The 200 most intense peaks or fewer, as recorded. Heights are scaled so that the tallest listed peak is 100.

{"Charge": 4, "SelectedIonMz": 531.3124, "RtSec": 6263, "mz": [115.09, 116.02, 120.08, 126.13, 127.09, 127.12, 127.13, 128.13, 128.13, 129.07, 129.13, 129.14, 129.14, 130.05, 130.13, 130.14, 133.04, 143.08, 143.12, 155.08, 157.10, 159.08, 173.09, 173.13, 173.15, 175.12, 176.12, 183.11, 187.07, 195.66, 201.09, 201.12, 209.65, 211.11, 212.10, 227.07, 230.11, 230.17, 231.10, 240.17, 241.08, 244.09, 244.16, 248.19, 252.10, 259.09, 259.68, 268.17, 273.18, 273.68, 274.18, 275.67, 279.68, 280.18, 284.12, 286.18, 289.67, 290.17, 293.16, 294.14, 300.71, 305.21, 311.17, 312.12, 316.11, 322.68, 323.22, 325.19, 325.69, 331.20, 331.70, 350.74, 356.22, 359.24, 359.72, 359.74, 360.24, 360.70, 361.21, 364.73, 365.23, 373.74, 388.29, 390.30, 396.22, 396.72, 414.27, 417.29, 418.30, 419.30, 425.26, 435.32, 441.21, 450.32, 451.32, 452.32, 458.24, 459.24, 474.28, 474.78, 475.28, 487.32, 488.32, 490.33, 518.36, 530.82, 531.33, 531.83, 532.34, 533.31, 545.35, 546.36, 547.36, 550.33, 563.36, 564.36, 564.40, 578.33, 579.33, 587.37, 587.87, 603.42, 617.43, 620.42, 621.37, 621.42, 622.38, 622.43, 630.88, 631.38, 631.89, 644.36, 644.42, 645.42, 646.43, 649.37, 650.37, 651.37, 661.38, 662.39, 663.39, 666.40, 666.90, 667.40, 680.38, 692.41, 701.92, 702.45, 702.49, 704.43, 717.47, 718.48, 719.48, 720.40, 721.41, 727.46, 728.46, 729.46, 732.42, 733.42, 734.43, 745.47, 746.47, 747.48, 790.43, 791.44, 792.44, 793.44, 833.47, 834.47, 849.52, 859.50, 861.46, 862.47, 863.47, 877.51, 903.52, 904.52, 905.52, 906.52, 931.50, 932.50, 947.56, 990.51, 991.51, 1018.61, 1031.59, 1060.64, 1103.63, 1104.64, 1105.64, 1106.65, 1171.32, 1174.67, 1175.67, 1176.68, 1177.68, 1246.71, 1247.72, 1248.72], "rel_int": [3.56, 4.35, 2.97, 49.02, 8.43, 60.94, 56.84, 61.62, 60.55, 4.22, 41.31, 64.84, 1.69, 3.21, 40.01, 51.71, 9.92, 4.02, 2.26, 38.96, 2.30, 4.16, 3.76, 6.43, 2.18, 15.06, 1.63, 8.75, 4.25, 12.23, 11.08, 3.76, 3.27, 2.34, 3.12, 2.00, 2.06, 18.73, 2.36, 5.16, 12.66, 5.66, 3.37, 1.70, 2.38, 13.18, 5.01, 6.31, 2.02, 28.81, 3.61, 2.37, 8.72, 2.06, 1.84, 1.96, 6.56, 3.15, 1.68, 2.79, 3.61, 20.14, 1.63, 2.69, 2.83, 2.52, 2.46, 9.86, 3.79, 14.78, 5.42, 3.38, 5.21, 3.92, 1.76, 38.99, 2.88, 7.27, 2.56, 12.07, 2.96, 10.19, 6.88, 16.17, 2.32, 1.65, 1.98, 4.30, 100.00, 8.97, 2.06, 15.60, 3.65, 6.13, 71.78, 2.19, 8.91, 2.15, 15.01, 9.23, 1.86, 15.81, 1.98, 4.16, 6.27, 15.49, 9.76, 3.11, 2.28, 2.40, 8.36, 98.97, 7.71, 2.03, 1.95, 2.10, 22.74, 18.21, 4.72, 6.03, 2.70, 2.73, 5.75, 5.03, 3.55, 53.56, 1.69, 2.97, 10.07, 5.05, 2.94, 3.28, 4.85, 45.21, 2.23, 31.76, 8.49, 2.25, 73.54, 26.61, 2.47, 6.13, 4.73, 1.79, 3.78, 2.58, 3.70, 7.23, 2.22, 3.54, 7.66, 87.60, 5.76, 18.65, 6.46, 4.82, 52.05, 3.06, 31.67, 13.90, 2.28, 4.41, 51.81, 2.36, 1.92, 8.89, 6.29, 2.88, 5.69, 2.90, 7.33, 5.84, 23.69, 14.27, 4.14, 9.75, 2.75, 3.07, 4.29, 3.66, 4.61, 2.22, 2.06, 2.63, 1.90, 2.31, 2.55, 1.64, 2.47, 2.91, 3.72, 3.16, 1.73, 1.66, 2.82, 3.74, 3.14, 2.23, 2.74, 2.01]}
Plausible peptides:
1. (tmtpro)-LC(cam)AAAASILGK(tmtpro)PADR (confidence 99%)
Elemental formula: C80[13C]14H162N22[15N]4O26S; Precursor error: -1.0 ppm; Explained intensity: 39%; Bonds covered: 11 of 14; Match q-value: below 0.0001; Neutral mass: 2121.220 Da
Peak identities: y1 (175.12), y4 (458.24), y6 (947.56), y6^2+ (474.28), y7 (1060.64), y8^2+ (587.37), y9^2+ (630.88), y10^2+ (666.40), y11^2+ (701.92), b1 (418.30), b2 (578.33), b3 (649.37), b4 (720.40), b5 (791.44), b9 (1175.67), y4-NH3 (441.21), b7-H2O (931.50), a1 (390.30), a2 (550.33), a3 (621.37), a4 (692.41), Imm-C(cam) (133.04), intact tag (305.21), reporter (126.13), reporter (127.12), reporter (127.13), reporter (128.13), reporter (128.13), reporter (129.13), reporter (129.14), reporter (129.14), reporter (130.13), reporter (130.14), y1 isotope (176.12), b1 isotope (419.30), y4 isotope (459.24), y6^2+ isotope (474.78), y6^2+ 2nd isotope (475.28), b2 isotope (579.33), y8^2+ isotope (587.87), a3 isotope (622.38), y9^2+ isotope (631.38), y9^2+ 2nd isotope (631.89), b3 isotope (650.37), b3 2nd isotope (651.37), y10^2+ isotope (666.90), y10^2+ 2nd isotope (667.40), b4 isotope (721.41), b5 isotope (792.44), b5 2nd isotope (793.44), b7-H2O isotope (932.50), b9 isotope (1176.68), b9 2nd isotope (1177.68)

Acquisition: Sample species: Homo sapiens. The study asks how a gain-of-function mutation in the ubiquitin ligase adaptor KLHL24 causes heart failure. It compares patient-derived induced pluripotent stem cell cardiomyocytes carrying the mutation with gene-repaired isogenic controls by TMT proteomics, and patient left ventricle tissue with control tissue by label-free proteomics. Enzyme used for proteolysis: trypsin. Spectra were recorded on Orbitrap Exploris 480 using HCD fragmentation.